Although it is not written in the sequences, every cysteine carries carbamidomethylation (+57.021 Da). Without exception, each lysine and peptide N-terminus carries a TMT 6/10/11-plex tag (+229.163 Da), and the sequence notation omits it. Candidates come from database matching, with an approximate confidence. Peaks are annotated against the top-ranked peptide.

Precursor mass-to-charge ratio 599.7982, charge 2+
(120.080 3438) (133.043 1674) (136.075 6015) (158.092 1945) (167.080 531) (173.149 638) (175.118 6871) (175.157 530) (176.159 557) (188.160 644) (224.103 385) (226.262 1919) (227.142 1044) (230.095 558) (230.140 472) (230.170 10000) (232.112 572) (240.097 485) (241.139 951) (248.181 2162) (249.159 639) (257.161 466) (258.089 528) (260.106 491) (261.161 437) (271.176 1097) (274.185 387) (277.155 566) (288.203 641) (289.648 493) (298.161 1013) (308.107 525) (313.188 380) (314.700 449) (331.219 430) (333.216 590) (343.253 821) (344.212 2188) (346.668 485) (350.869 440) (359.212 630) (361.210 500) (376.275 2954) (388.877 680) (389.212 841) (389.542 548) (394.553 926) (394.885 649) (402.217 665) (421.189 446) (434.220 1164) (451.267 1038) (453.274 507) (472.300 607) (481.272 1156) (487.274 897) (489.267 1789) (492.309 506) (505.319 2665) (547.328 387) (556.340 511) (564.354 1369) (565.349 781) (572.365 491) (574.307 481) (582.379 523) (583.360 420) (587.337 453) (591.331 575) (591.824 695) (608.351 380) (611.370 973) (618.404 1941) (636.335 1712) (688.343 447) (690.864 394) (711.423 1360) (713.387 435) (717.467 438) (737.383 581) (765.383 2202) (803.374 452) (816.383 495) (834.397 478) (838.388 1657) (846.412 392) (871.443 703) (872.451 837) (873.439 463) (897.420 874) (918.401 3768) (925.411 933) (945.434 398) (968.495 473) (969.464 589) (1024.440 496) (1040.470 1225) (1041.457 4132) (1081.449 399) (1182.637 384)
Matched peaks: y1 +R = 175.118; y2 +V = 274.185; y3 +C = 434.220; y7 = 838.388; b1 +M = 361.210; b3 +GA = 489.267; b4 +F = 636.335; b5 +E = 765.383; b6 +C = 925.411; y1-NH3 = 158.092; y2-NH3 = 257.161; y5-H2O^2 = 346.668; a1 = 333.216; a5 = 737.383; Imm-F = 120.080; Imm-C(cam) = 133.043; cleaved tag = 230.170
Candidate: MGAFECVR
Confidence: secure, 99%
Share of listed intensity explained: 33%; Species: Homo sapiens; Observed mass: 1197.582 Da; Order not shown by the fragments: G2-A3

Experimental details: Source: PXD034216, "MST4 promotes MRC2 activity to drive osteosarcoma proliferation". The sample derives from Homo sapiens. Cell pellets lysed in SDT buffer, FASP trypsin digestion, TMT 6-plex labelling, high-pH reverse-phase fractionation, nanoLC C18 separation, Orbitrap data-dependent top10 HCD acquisition in positive mode. Conditions of this sample: strain: SaOS-2; material: osteosarcoma cells; tmt mix: MST4 overexpression and empty vector control, three replicates each. Digested with trypsin. MS instrument: Orbitrap Fusion | fragmentation: HCD.